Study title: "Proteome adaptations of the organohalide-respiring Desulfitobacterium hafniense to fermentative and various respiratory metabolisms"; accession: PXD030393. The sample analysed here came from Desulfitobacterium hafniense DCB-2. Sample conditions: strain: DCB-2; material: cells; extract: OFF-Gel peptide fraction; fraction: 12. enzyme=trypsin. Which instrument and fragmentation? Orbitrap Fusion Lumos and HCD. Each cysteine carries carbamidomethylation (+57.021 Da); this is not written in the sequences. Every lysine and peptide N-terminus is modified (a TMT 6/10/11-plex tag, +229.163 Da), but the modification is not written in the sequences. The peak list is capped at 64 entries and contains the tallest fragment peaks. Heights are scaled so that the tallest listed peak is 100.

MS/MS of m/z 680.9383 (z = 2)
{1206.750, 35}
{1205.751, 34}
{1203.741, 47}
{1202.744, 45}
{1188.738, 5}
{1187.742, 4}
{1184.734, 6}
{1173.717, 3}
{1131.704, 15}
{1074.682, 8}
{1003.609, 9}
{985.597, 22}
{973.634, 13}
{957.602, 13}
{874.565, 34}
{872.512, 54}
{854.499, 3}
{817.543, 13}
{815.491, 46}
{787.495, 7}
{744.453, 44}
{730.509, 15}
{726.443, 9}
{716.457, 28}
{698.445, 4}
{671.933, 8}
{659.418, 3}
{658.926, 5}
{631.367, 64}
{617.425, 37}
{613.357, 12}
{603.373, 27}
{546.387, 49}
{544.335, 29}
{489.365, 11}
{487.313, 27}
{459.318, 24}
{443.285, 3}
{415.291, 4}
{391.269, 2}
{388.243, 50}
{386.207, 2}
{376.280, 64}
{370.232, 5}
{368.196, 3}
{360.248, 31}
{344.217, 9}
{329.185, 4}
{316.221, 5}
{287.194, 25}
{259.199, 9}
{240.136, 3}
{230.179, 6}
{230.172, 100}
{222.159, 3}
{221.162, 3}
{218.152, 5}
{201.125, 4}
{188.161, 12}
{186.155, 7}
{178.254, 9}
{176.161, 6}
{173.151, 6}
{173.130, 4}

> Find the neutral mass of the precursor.
1359.862 Da. Working: subtract the proton mass 1.00728 from the m/z, then multiply by 2.

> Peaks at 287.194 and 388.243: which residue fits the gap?
The separation is 101.049, consistent with threonine (T) at residue mass 101.048.

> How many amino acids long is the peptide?
Residues: 10.

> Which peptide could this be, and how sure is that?
GTVGSLAGIK, probability 0.99

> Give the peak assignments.
- 173.13: int TV-28
- 201.13: int TV
- 230.17: whole tag
- 259.20: a1
- 287.19: b1
- 329.19: int GSLA
- 360.25: a2
- 370.23: b2-18
- 376.28: y1
- 388.24: b2
- 459.32: a3
- 487.31: b3
- 489.37: y2
- 544.34: b4
- 546.39: y3
- 603.37: a5
- 613.36: b5-18
- 617.43: y4
- 631.37: b5
- 671.93: p-18^2
- 716.46: a6
- 726.44: b6-18
- 730.51: y5
- 744.45: b6
- 787.50: a7
- 815.49: b7
- 817.54: y6
- 854.50: b8-18
- 872.51: b8
- 874.57: y7
- 957.60: a9
- 973.63: y8
- 985.60: b9
- 1074.68: y9

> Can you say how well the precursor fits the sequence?
Theoretical m/z 680.9318; mass error +9.5 ppm.

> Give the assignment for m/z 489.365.
For m/z 489.365, the assignment is y2: the last 2 residues (IK), charge 1+.

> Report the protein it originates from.
Phosphoglucosamine mutase (glmM, Q24NW7), residues 165 to 174.

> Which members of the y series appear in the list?
y1, y2, y3, y4, y5, y6, y7, y8 and y9.